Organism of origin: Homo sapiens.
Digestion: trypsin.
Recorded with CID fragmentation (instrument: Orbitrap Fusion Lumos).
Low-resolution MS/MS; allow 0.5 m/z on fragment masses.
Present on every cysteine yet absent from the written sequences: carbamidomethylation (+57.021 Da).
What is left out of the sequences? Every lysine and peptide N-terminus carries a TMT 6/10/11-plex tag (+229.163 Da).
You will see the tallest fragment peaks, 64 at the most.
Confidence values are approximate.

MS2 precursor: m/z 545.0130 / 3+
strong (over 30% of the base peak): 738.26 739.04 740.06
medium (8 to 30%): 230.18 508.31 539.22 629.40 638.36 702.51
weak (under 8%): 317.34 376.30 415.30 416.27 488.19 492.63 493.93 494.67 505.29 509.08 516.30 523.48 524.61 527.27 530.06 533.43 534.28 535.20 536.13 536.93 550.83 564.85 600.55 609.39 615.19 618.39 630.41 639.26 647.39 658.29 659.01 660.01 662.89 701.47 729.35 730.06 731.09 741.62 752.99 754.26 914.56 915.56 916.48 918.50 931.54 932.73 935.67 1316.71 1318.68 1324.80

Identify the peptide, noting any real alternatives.
SVQNKLEK
Estimated confidence: 99%

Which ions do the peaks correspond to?
m/z 376.30: y1
m/z 505.29: y2
m/z 618.39: y3
m/z 609.39: y6++
m/z 659.01: y7++
m/z 416.27: b2
m/z 658.29: b4
m/z 508.31: b5++
m/z 564.85: b6++
m/z 629.40: b7++
m/z 539.22: precursor-H2O+++

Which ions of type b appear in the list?
b2, b4, b5, b6 and b7.